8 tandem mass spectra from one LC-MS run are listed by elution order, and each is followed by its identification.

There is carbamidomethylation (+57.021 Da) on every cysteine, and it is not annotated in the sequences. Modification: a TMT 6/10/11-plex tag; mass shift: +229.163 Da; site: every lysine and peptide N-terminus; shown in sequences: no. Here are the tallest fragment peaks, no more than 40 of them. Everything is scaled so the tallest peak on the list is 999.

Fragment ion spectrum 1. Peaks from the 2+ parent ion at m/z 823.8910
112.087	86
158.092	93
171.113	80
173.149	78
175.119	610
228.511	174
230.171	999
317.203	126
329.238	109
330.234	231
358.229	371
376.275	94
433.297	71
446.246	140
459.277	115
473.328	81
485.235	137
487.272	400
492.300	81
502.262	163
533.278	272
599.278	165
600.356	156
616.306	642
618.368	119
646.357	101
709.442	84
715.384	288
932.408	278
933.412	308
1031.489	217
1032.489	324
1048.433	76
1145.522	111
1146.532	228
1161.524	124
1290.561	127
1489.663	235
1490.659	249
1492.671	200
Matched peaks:
175.119 y1+ +R
502.262 y4+ +PTE
616.306 y5+ +N
932.408 y8+ +SND
358.229 b1+ +Q
487.272 b2+ +E
600.356 b3+ +I
715.384 b4+ +D
1031.489 b7+ +SND
1145.522 b8+ +N
158.092 y1-NH3+
485.235 y4-NH3+
599.278 y5-NH3+
330.234 a1+
459.277 a2+
112.087 R-NH3 immonium
230.171 cleaved tag
933.412 y8+ isotope
What it could be: {"QEIDSNDNPTER": "high"}
Theoretical neutral mass: 1645.7746 Da
Matched intensity: 63%
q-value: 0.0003
Taxon: Saccharomyces cerevisiae

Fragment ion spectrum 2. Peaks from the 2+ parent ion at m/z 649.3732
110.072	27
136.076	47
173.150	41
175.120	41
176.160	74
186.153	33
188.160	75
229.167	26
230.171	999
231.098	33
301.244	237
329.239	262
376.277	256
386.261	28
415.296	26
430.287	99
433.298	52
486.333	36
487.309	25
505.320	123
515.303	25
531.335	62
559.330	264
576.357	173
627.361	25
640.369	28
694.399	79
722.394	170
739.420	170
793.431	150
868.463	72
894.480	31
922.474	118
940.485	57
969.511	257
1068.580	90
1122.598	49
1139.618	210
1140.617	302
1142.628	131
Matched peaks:
376.277 y1+ +K
505.320 y2+ +E
576.357 y3+ +A
739.420 y4+ +Y
868.463 y5+ +E
969.511 y6+ +T
329.239 b1+ +V
430.287 b2+ +T
559.330 b3+ +E
722.394 b4+ +Y
793.431 b5+ +A
922.474 b6+ +E
487.309 y2-H2O+
301.244 a1+
531.335 a3+
694.399 a4+
894.480 a6+
640.369 prec-H2O++
231.098 int. TE
136.076 Y immonium
230.171 cleaved tag
What it could be: {"VTEYAEK": "high"}
Theoretical neutral mass: 1296.7331 Da
Matched intensity: 73%
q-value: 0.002
Taxon: Saccharomyces cerevisiae

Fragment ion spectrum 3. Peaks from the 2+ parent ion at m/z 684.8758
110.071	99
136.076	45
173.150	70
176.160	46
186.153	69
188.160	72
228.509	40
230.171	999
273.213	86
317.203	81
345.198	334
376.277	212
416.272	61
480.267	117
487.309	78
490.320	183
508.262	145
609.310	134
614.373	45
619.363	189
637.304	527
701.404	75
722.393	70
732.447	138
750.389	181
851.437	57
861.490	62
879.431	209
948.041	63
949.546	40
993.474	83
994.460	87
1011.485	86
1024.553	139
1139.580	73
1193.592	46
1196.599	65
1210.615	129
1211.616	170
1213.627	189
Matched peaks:
376.277 y1+ +K
490.320 y2+ +N
619.363 y3+ +E
732.447 y4+ +I
861.490 y5+ +E
1024.553 y6+ +Y
345.198 b1+ +D
508.262 b2+ +Y
637.304 b3+ +E
750.389 b4+ +I
879.431 b5+ +E
993.474 b6+ +N
317.203 a1+
480.267 a2+
609.310 a3+
722.393 a4+
851.437 a5+
136.076 Y immonium
230.171 cleaved tag
What it could be: {"DYEIENK": "high"}
Theoretical neutral mass: 1367.7338 Da
Matched intensity: 70%
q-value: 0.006
Taxon: Saccharomyces cerevisiae

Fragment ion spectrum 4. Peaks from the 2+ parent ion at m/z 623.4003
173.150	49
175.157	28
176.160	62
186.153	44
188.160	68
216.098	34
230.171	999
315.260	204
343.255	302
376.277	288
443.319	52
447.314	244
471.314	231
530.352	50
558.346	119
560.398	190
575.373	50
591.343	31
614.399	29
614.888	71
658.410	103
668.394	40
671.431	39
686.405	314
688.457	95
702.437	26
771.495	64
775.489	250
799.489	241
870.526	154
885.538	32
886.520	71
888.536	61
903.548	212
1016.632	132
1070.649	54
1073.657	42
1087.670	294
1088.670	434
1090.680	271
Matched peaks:
376.277 y1+ +K
447.314 y2+ +A
560.398 y3+ +L
688.457 y4+ +Q
775.489 y5+ +S
903.548 y6+ +Q
343.255 b1+ +L
471.314 b2+ +Q
558.346 b3+ +S
686.405 b4+ +Q
799.489 b5+ +L
870.526 b6+ +A
671.431 y4-NH3+
885.538 y6-H2O+
886.520 y6-NH3+
668.394 b4-H2O+
315.260 a1+
443.319 a2+
530.352 a3+
658.410 a4+
771.495 a5+
614.399 prec-H2O++
614.888 prec-NH3++
216.098 int. QS
230.171 cleaved tag
What it could be: {"LQSQLAK": "high"}
Theoretical neutral mass: 1244.7858 Da
Matched intensity: 73%
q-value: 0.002
Taxon: Saccharomyces cerevisiae

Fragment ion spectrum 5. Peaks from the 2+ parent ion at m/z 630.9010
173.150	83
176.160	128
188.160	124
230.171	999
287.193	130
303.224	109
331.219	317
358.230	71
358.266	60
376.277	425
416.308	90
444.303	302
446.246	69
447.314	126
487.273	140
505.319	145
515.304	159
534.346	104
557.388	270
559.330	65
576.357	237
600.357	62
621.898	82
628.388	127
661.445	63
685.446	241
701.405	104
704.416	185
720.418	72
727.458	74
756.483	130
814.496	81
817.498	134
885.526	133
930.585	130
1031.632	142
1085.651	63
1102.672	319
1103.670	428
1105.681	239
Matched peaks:
376.277 y1+ +K
447.314 y2+ +A
534.346 y3+ +S
287.193 b1+ +G
515.304 b3+ +VE
628.388 b4+ +I
727.458 b5+ +V
814.496 b6+ +S
885.526 b7+ +A
358.266 a2+
621.898 prec-H2O++
230.171 cleaved tag
What it could be: {"GVEIVSAK": "high"}
Theoretical neutral mass: 1259.7855 Da
Matched intensity: 36%
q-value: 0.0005
Taxon: Saccharomyces cerevisiae

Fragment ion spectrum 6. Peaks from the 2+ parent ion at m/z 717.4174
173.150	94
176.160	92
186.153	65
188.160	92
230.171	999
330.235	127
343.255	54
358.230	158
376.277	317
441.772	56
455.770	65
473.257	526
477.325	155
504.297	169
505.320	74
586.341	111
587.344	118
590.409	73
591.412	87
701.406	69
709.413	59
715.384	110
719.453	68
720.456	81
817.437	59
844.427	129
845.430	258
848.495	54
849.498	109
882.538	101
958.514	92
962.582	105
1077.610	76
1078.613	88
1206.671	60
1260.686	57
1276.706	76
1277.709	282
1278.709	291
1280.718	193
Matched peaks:
376.277 y1+ +K
477.325 y2+ +T
590.409 y3+ +L
719.453 y4+ +E
848.495 y5+ +E
358.230 b1+ +Q
473.257 b2+ +D
586.341 b3+ +I
715.384 b4+ +E
844.427 b5+ +E
330.235 a1+
230.171 cleaved tag
What it could be: {"QDIEELTK": "high"}
Theoretical neutral mass: 1432.8179 Da
Matched intensity: 48%
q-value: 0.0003
Taxon: Saccharomyces cerevisiae

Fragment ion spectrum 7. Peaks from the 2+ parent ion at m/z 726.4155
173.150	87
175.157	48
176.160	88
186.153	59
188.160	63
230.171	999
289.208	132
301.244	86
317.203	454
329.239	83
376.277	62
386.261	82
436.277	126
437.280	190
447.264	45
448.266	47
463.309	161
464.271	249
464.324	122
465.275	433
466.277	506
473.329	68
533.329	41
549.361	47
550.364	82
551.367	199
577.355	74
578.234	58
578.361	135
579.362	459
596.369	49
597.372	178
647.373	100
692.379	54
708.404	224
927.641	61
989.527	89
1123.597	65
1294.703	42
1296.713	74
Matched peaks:
376.277 y1+ +K
463.309 y2+ +S
692.379 y4+ +ND
1123.597 y8+
329.239 b1+ +V
386.261 b2+ +G
533.329 b3+ +F
647.373 b4+ +N
989.527 b7+ +IND
301.244 a1+
230.171 cleaved tag
What it could be: {"VGFNINDSK": "fairly high"}
Theoretical neutral mass: 1450.8186 Da
Matched intensity: 29%
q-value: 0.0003
Taxon: Saccharomyces cerevisiae

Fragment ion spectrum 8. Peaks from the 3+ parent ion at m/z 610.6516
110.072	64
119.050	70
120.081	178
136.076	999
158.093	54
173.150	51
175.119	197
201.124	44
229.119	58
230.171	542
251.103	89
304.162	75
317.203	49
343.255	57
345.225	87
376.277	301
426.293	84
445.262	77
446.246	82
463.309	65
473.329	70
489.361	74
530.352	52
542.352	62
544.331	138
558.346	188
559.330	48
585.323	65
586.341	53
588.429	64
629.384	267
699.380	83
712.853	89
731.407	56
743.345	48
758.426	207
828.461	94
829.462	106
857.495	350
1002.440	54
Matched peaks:
175.119 y1+ +R
304.162 y2+ +E
1002.440 y8+
446.246 b2+ +TD
559.330 b3+ +I
585.323 b8++
699.380 b10++ +LD
158.093 y1-NH3+
230.171 cleaved tag
What it could be: {"TDIIRPEDLDEER": "fairly high"}
Theoretical neutral mass: 1828.9370 Da
Matched intensity: 22%
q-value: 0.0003
Taxon: Saccharomyces cerevisiae

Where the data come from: Species: Saccharomyces cerevisiae. The study asks which nuclear proteins change in abundance in the earliest stages of replicative aging in budding yeast. Nuclei from young daughter cells (about 0-2 generations) and moderately aged mother cells (about 6-7 generations) from mini-chemostat aging devices were compared by TMT proteomics, with 5 biological replicates per group multiplexed together. Sample details: strain: BY4743 (diploid); material: isolated nuclei. Proteins were cut into peptides with trypsin. Mass spectrometer: Q Exactive.